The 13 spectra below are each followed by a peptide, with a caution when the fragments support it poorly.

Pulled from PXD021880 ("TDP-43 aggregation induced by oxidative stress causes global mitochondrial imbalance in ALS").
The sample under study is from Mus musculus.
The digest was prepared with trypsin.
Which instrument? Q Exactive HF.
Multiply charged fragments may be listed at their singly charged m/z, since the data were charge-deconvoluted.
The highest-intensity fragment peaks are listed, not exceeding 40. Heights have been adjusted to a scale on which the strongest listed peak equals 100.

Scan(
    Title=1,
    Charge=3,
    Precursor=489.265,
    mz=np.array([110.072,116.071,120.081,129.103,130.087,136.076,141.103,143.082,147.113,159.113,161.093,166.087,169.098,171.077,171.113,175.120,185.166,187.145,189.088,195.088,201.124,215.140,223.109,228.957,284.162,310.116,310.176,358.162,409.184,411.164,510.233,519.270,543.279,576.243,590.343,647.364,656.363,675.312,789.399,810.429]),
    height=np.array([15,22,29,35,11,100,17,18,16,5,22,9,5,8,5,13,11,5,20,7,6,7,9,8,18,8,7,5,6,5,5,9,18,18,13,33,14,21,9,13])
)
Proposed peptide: KLDE[+57.0215]LYGTWRK (confidence 20%); else KLD[+57.0215]ELYGTWRK (confidence 20%); else [+57.0215]-KLDELYGTWRK (confidence 15%); else K[+57.0215]LDELYGTWRK (confidence 15%); else none of these (confidence 30%)
Matched peaks (best match):
- y1-H2O, 129.103
- y1-NH3, 130.087
- Y immonium, 136.076
- y1, 147.113
- b4, 543.279
- y4, 590.343
- y5, 647.364
- b5, 656.363
- y6, 810.429

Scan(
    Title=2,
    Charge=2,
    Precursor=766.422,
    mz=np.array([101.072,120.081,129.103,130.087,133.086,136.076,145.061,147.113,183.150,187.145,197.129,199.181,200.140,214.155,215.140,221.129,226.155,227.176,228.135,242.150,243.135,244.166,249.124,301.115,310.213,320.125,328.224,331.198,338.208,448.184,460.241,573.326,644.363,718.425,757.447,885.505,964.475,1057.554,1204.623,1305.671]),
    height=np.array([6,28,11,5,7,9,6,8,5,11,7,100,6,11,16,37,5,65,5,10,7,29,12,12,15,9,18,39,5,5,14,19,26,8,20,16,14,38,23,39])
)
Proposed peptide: ILTFD[+57.0215]QLALESPK (confidence 90%)
Matched peaks:
- Q immonium, 101.072
- F immonium, 120.081
- y1-H2O, 129.103
- y1-NH3, 130.087
- y1, 147.113
- int LT-CO, 187.145
- int LT-H2O, 197.129
- a2, 199.181
- int QL-CO, 214.155
- int LT, 215.140
- int TF-CO, 221.129
- y2-H2O, 226.155
- b2, 227.176
- int QL, 242.150
- int LE, 243.135
- y2, 244.166
- int TF, 249.124
- int D[+57.0215]Q, 301.115
- b3-H2O, 310.213
- int FD[+57.0215], 320.125
- b3, 328.224
- y3, 331.198
- int FD[+57.0215]Q, 448.184
- y4, 460.241
- y5, 573.326
- y6, 644.363
- y7, 757.447
- y8, 885.505
- y9, 1057.554
- y10, 1204.623
- y11, 1305.671

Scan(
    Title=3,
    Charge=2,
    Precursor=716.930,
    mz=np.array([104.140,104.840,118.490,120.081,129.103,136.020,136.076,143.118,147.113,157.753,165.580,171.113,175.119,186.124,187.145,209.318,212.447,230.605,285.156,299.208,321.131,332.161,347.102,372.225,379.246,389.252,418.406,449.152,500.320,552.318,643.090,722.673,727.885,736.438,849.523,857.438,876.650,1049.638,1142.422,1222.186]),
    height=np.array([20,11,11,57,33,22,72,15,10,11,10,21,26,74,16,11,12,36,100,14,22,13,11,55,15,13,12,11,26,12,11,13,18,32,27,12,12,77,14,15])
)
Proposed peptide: VANVSLLALYK[+57.0215]GK (confidence 75%); else none of these (confidence 25%)
Matched peaks:
- y1-H2O, 129.103
- Y immonium, 136.076
- a2, 143.118
- y1, 147.113
- b2, 171.113
- y2-H2O, 186.124
- b3, 285.156
- y3-NH3, 372.225
- y3, 389.252
- y4, 552.318
- y6, 736.438
- y7, 849.523
- y9, 1049.638

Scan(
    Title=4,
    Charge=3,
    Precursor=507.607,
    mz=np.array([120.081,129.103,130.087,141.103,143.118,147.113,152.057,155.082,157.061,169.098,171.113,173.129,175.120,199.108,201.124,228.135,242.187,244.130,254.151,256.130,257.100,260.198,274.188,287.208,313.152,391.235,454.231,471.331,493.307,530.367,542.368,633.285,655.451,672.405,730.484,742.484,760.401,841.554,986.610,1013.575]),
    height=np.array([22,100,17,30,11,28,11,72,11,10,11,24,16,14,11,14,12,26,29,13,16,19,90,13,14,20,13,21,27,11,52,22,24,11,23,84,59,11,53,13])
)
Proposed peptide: KLFNLSK[+57.0215]EDDVR (confidence 35%); else none of these (confidence 65%)
Matched peaks:
- F immonium, 120.081
- y1, 175.120
- b2, 242.187
- y2, 274.188
- y5, 633.285

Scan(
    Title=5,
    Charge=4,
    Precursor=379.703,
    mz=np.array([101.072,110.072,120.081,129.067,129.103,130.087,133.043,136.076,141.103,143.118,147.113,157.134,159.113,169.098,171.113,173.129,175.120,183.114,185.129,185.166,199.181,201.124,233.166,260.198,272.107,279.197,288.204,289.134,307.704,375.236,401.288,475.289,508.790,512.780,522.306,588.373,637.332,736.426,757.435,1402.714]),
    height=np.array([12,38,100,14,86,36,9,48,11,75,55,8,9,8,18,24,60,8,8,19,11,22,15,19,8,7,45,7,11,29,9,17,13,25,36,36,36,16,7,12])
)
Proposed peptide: [+57.0215]-LDSQKHIDFSLR (confidence 55%); else LDSQK[+57.0215]HIDFSLR (confidence 5%); else LD[+57.0215]SQKHIDFSLR (confidence 5%); else LDSQKH[+57.0215]IDFSLR (confidence 5%); else none of these (confidence 30%)
Matched peaks (best match):
- Q immonium, 101.072
- H immonium, 110.072
- F immonium, 120.081
- a1, 143.118
- b1, 171.113
- int SL-CO, 173.129
- y1, 175.120
- int SL-H2O, 183.114
- int SL, 201.124
- y2, 288.204
- y3, 375.236
- y4, 522.306
- y5, 637.332

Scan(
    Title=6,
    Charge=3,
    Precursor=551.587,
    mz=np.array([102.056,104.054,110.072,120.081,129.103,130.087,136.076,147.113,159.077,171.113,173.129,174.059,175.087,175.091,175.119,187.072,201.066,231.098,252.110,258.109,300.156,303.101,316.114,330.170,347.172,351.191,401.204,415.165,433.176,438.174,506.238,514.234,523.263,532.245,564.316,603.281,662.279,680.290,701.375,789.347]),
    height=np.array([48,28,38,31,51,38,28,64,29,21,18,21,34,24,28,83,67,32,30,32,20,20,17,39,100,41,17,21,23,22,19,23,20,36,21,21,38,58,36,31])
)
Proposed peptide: MATEVAADALGEEW[+31.9898]K (confidence 40%); else none of these (confidence 60%)
Matched peaks:
- E immonium, 102.056
- M immonium, 104.054
- y1-H2O, 129.103
- y1-NH3, 130.087
- y1, 147.113
- a2, 175.091
- int AAD, 258.109
- int EVA, 300.156
- int GEE, 316.114
- y2-H2O, 347.172
- int ATEV, 401.204
- b4-H2O, 415.165
- b4, 433.176
- b5-H2O, 514.234
- b5, 532.245
- b6, 603.281
- y5-H2O, 662.279
- y5, 680.290
- b8, 789.347

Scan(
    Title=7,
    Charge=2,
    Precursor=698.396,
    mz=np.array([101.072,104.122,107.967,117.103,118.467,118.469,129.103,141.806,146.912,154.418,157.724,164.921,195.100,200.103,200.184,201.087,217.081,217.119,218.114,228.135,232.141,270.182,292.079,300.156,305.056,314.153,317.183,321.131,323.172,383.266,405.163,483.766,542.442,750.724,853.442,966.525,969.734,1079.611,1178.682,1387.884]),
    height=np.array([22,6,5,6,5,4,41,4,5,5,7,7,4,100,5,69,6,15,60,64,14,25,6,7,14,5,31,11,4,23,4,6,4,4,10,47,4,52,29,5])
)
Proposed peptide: KPAGPSVSELIVQA (confidence 90%)
Matched peaks:
- Q immonium, 101.072
- y2-H2O, 200.103
- y2-NH3, 201.087
- int SE, 217.081
- y2, 218.114
- int VQ, 228.135
- y3-NH3, 300.156
- y3, 317.183
- int PAGP, 323.172
- b10^2, 483.766
- b9, 853.442
- b10, 966.525
- b11, 1079.611
- b12, 1178.682

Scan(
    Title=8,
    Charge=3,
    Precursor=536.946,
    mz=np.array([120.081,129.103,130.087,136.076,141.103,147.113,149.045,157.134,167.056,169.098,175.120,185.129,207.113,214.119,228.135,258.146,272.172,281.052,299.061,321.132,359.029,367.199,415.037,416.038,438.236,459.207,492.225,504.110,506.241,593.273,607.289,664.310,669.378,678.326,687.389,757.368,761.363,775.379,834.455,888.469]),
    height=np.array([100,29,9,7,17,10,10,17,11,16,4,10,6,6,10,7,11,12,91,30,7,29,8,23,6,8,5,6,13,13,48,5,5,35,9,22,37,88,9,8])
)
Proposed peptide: MKLNISFPATGC[+71.0371]QK (confidence 40%); else none of these (confidence 60%)
Matched peaks:
- F immonium, 120.081
- y1-H2O, 129.103
- y1-NH3, 130.087
- int PA-CO, 141.103
- y1, 147.113
- int PA, 169.098
- int LN, 228.135
- y2-NH3, 258.146
- y4, 506.241
- y5, 607.289
- b6-H2O, 669.378
- y6, 678.326
- b6, 687.389
- y7-H2O, 757.368
- y7, 775.379
- b7, 834.455

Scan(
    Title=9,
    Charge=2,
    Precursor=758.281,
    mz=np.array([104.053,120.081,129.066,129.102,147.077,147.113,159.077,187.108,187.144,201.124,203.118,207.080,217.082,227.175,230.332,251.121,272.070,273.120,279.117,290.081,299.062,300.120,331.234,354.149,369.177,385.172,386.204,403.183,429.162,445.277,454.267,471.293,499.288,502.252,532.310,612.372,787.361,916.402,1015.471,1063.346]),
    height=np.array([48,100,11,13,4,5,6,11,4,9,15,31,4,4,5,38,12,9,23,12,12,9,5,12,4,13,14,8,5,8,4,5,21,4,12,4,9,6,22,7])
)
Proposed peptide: EC[+57.0215]PSDEC[+57.0215]GAGVFMG (confidence 80%); else none of these (confidence 20%)
Matched peaks:
- M immonium, 104.053
- F immonium, 120.081
- int GA, 129.066
- y2, 207.080
- int FM-CO, 251.121
- b2-H2O, 272.070
- int FM, 279.117
- b2, 290.081
- int PSD, 300.120
- y3, 354.149
- int PSDE, 429.162
- b10, 1063.346

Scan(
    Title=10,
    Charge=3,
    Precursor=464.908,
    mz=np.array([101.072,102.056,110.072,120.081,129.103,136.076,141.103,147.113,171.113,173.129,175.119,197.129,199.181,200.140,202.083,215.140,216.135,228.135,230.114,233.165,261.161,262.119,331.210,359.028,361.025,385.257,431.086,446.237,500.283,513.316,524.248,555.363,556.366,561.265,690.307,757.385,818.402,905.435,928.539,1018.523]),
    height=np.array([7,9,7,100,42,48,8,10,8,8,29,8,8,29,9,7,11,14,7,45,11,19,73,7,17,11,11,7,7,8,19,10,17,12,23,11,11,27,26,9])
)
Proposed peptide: no confident match

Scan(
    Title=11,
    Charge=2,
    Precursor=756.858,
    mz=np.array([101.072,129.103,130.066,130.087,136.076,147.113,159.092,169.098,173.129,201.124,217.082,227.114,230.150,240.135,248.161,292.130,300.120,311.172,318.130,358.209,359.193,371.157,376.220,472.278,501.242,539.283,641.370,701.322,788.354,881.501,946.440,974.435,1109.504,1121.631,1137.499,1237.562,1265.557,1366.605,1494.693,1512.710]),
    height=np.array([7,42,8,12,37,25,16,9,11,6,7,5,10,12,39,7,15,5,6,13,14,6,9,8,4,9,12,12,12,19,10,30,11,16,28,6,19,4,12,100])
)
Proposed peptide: SRAE[+57.0215]AESWYQTK (confidence 70%); else none of these (confidence 30%)
Matched peaks:
- Q immonium, 101.072
- y1-H2O, 129.103
- y1-NH3, 130.087
- Y immonium, 136.076
- y1, 147.113
- W immonium, 159.092
- int ES, 217.082
- b2-NH3, 227.114
- y2-H2O, 230.150
- y2, 248.161
- int YQ, 292.130
- y3-H2O, 358.209
- y3-NH3, 359.193
- y3, 376.220
- b4, 501.242
- y4, 539.283
- b6, 701.322
- b7, 788.354
- a8, 946.440
- b8, 974.435
- a9, 1109.504
- b9, 1137.499
- a10, 1237.562
- b10, 1265.557
- b11, 1366.605
- p, 1512.710

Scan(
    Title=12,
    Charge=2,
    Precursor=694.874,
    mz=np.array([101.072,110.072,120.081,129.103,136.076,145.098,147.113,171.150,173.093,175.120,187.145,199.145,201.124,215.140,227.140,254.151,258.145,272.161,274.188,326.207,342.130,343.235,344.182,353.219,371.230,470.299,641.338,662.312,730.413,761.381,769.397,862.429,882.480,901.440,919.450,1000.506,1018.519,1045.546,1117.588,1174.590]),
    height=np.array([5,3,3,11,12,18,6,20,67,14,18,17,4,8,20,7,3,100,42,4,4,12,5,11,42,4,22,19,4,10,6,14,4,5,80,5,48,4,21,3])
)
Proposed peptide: TAVVVGTVTD[+57.0215]DVR (confidence 35%); else TAVVVGTVTDD[+57.0215]VR (confidence 35%); else none of these (confidence 30%)
Matched peaks (best match):
- a2, 145.098
- int VV-CO, 171.150
- b2, 173.093
- y1, 175.120
- int VV, 199.145
- int TV, 201.124
- b3-H2O, 254.151
- int VGT, 258.145
- b3, 272.161
- y2, 274.188
- a4, 343.235
- b4-H2O, 353.219
- b4, 371.230
- b5, 470.299
- y5, 662.312
- y6, 761.381
- y7, 862.429
- y8-H2O, 901.440
- y8, 919.450
- y9-H2O, 1000.506
- y9, 1018.519
- y10, 1117.588

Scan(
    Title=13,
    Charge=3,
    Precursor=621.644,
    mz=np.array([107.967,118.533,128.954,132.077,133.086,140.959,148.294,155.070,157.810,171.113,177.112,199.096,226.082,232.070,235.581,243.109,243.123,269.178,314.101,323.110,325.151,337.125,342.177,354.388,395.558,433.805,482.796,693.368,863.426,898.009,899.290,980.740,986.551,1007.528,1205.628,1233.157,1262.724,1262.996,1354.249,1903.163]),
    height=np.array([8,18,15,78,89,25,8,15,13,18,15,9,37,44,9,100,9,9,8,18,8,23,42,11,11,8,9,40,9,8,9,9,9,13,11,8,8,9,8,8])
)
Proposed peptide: NQVAMNPTNTVFDAK[+57.0215]R (confidence 20%); else NQVAMNPTNTVFD[+57.0215]AKR (confidence 20%); else none of these (confidence 60%)
Matched peaks (best match):
- b2-NH3, 226.082
- b2, 243.109
- b3-NH3, 325.151
- b3, 342.177
- y5, 693.368
- y8, 1007.528
- y10, 1205.628